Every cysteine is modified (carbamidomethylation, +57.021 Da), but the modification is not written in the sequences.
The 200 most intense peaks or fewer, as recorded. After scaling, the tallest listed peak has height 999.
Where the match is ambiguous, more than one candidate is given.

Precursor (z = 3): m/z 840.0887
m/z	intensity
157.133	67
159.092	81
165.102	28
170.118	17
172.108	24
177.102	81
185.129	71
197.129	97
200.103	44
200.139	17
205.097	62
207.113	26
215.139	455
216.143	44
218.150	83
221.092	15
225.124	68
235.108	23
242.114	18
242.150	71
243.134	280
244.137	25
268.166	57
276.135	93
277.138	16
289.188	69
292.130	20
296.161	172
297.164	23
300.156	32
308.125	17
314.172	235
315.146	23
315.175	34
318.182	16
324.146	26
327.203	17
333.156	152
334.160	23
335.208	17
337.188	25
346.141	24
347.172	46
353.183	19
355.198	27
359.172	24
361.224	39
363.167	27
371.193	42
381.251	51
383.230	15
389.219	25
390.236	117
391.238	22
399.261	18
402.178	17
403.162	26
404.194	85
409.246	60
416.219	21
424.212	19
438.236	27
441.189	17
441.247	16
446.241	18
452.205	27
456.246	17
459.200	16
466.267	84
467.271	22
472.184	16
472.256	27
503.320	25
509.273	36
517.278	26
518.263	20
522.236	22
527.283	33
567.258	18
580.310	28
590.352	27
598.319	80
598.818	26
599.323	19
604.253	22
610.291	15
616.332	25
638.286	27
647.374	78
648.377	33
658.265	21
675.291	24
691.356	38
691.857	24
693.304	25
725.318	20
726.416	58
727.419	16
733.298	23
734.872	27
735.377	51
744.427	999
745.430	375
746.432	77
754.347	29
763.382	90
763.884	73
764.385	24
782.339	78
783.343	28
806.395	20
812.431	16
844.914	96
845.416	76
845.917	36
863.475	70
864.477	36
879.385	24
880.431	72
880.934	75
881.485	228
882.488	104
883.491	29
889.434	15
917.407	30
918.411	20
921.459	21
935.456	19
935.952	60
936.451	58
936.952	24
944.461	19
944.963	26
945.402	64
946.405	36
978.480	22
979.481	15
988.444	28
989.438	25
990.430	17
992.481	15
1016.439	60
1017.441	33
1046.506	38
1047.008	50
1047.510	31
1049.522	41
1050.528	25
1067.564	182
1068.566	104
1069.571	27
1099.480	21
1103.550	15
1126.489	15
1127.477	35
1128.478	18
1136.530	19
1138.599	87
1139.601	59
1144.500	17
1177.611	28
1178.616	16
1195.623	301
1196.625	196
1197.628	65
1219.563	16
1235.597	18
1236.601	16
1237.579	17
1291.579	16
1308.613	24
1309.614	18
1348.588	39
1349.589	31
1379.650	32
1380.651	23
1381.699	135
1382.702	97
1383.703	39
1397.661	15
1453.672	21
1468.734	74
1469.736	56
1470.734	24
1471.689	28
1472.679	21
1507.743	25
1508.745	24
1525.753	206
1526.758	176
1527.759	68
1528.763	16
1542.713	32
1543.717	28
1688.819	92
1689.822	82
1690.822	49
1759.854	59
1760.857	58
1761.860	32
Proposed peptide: EIALGFQAYGSWGAWHPGSITAAK
Assignment confidence: 0.99
Modified residues: none; Molecular formula: C118H168N30O32; Monoisotopic mass: 2517.2441 Da; Error: +0.1 ppm; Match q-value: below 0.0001; Taxon: Flavobacterium johnsoniae; Order taken from the database: E1-I2, G5-F6, A23-K24
Ion assignments: 218.150 = y(2) | 289.188 = y(3) | 390.236 = y(4) | 503.320 = y(5) | 590.352 = y(6) | 647.374 = y(7) | 744.427 = y(8) | 881.485 = y(9) | 441.247 = y(9)(2+) | 1067.564 = y(10) | 1138.599 = y(11) | 1195.623 = y(12) | 598.319 = y(12)(2+) | 1381.699 = y(13) | 691.356 = y(13)(2+) | 1468.734 = y(14) | 734.872 = y(14)(2+) | 1525.753 = y(15) | 763.382 = y(15)(2+) | 1688.819 = y(16) | 844.914 = y(16)(2+) | 1759.854 = y(17) | 880.431 = y(17)(2+) | 944.461 = y(18)(2+) | 1046.506 = y(20)(2+) | 243.134 = b(2) | 314.172 = b(3) | 200.139 = y(2)-18 | 726.416 = y(8)-18 | 863.475 = y(9)-18 | 1177.611 = y(12)-18 | 1507.743 = y(15)-18 | 935.456 = y(18)-18(2+) | 935.952 = y(18)-17(2+) | 225.124 = b(2)-18 | 296.161 = b(3)-18 | 409.246 = b(4)-18 | 466.267 = b(5)-18 | 812.431 = b(8)-18 | 215.139 = a(2) | 157.133 = internal IA-28 | 172.108 = internal QA-28 | 177.102 = internal GF-28 | 185.129 = internal IA | 200.103 = internal QA | 205.097 = internal GF | 207.113 = internal AY-28 | 221.092 = internal YG | 235.108 = internal AY | 242.114 = internal PGS | 242.150 = internal ALG | 276.135 = internal FQ | 292.130 = internal AYG | 308.125 = internal YGS | 315.146 = internal WGA | 318.182 = internal LGF | 324.146 = internal WH | 333.156 = internal GFQ | 347.172 = internal FQA | 355.198 = internal PGSI | 363.167 = internal QAY | 389.219 = internal ALGF | 402.178 = internal SWGA | 404.194 = internal GFQA | 446.241 = internal LGFQ | 452.205 = internal GAWH | 456.246 = internal PGSIT | 527.283 = internal PGSITA | 159.092 = Imm-W | 216.143 = a(2)+i | 244.137 = b(2)+i | 277.138 = internal FQ+i | 297.164 = b(3)-18+i | 315.175 = b(3)+i | 334.160 = internal GFQ+i | 391.238 = y(4)+i | 467.271 = b(5)-18+i | 598.818 = y(12)(2+)+i | 599.323 = y(12)(2+)+2i | 648.377 = y(7)+i | 691.857 = y(13)(2+)+i | 727.419 = y(8)-18+i | 745.430 = y(8)+i | 746.432 = y(8)+2i | 763.884 = y(15)(2+)+i | 764.385 = y(15)(2+)+2i | 845.416 = y(16)(2+)+i | 845.917 = y(16)(2+)+2i | 864.477 = y(9)-18+i | 880.934 = y(17)(2+)+i | 882.488 = y(9)+i | 883.491 = y(9)+2i | 936.451 = y(18)-17(2+)+i | 936.952 = y(18)-17(2+)+2i | 944.963 = y(18)(2+)+i | 1047.008 = y(20)(2+)+i | 1047.510 = y(20)(2+)+2i | 1068.566 = y(10)+i | 1069.571 = y(10)+2i | 1139.601 = y(11)+i | 1178.616 = y(12)-18+i | 1196.625 = y(12)+i | 1197.628 = y(12)+2i | 1382.702 = y(13)+i | 1383.703 = y(13)+2i | 1469.736 = y(14)+i | 1470.734 = y(14)+2i | 1508.745 = y(15)-18+i | 1526.758 = y(15)+i | 1527.759 = y(15)+2i | 1528.763 = y(15)+3i | 1689.822 = y(16)+i | 1690.822 = y(16)+2i | 1760.857 = y(17)+i | 1761.860 = y(17)+2i

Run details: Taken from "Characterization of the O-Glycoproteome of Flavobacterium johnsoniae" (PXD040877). Source species: Flavobacterium johnsoniae UW101. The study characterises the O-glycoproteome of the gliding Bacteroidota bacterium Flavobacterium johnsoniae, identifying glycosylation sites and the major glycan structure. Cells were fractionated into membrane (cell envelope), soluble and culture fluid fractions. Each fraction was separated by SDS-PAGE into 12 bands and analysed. Conditions of this sample: strain: UW101; extract: SDS-PAGE gel bands, trypsin digest. The peptides come from proteins digested with trypsin. Source instrument: Orbitrap Fusion Lumos.